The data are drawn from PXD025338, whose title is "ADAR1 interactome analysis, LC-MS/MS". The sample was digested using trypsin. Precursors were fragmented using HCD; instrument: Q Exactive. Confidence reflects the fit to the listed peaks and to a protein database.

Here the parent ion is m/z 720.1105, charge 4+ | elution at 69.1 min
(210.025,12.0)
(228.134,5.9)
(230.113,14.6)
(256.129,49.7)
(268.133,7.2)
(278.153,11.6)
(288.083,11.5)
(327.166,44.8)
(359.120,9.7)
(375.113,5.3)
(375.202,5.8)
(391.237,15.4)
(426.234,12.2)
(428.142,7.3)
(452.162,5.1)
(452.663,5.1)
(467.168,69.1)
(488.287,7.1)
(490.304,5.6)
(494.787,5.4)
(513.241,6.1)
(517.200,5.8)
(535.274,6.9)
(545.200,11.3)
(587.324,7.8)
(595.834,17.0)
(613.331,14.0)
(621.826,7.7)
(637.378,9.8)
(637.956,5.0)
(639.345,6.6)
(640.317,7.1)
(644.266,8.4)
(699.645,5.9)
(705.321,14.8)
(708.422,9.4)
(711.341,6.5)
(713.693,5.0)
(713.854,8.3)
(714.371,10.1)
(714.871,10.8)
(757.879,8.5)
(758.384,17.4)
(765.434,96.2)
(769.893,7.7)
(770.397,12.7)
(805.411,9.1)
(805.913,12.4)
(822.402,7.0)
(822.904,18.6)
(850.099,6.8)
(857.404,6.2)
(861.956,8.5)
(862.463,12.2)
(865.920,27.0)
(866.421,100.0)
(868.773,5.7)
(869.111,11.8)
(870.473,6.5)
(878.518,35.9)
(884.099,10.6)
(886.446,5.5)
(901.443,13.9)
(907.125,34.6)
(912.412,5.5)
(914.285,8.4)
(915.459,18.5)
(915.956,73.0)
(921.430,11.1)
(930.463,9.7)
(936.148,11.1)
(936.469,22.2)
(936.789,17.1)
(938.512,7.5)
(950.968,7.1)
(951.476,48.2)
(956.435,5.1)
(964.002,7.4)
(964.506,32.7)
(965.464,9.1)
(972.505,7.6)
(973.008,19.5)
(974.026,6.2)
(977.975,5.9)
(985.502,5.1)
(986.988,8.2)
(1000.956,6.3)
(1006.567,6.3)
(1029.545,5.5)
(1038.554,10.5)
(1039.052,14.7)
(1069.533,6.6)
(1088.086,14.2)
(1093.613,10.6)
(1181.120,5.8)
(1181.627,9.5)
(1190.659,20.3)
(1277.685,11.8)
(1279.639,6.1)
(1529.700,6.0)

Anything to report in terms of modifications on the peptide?
Yes, specifically deamidation on N3.

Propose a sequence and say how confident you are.
ASN[Deamidated]GDAWVEAHGKLYSPSQIGAFVLMK (0.90)

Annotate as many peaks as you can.
y2 at 278.153, N[Deamidated]GD internal at 288.083, N[Deamidated]GDA internal at 359.120, SN[Deamidated]GD internal at 375.113, GAFV internal at 375.202, y3 at 391.237, PSQI internal at 426.234, b5-18 at 428.142, y4 at 490.304, y11-17^2 at 587.324, y11^2 at 595.834, y5 at 637.378, y12^2 at 639.345, y6 at 708.422, y7 at 765.434, y24^3 at 868.773, y24^3+i at 869.111, y8 at 878.518, y25^3 at 907.125, y26^3 at 936.148, y17^2 at 938.512, y18^2 at 974.026, y9 at 1006.567, y19-18^2 at 1029.545, y19^2 at 1038.554, y19^2+i at 1039.052, y20^2 at 1088.086, y10 at 1093.613, y21^2 at 1181.120, y21^2+i at 1181.627, y11 at 1190.659, y12 at 1277.685

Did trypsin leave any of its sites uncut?
1 left uncut: after K13.